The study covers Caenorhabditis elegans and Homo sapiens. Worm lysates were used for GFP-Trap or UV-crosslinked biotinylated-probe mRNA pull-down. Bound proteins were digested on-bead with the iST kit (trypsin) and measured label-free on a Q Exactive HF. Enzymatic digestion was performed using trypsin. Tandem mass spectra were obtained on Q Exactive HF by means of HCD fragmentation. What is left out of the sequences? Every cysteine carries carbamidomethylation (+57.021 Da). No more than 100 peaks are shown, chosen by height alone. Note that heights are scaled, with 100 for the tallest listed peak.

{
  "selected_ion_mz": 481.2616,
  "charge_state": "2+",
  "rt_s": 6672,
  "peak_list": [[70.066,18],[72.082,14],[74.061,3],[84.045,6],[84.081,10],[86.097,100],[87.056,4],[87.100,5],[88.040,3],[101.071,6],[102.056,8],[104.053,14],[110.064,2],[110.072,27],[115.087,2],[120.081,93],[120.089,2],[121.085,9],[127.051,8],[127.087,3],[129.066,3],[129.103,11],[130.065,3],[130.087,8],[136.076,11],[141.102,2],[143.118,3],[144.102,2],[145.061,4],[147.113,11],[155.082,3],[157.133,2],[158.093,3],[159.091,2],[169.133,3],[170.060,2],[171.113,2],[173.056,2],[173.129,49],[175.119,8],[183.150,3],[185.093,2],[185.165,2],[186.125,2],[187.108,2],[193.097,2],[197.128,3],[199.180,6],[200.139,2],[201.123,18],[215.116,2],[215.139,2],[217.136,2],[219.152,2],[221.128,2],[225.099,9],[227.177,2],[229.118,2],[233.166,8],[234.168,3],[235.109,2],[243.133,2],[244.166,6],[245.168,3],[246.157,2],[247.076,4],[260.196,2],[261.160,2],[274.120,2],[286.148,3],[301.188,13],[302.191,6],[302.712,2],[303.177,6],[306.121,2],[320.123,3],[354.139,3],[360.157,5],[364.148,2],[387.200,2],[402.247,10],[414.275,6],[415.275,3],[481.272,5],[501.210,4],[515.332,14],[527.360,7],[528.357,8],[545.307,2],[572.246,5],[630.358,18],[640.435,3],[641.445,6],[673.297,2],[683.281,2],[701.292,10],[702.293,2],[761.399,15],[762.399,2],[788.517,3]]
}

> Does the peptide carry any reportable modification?
No modifications to list.

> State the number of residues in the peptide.
Residue count: 9.

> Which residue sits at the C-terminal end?
It is arginine (R).

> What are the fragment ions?
175.119 is y1 +R, 303.177 is y3 +AG, 402.247 is y4 +V, 515.332 is y5 +I, 630.358 is y6 +D, 761.399 is y7 +M, 201.123 is b2 +SL, 158.093 is y1-NH3, 215.116 is y2-NH3, 286.148 is y3-NH3, 173.129 is a2, 360.157 is int(LMD), 72.082 is imm V, 86.097 is imm L/I, 88.040 is imm D, 104.053 is imm M, 87.100 is imm L/I+i, 762.399 is y7+i

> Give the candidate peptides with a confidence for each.
SLMDIVAGR (confidence 99%)
Likely also present: GDFILIGPK (2+), giving 147.113 is y1, 173.056 is b2, 244.166 is y2, 301.188 is y3, 320.123 is b3, 414.275 is y4, 640.435 is y6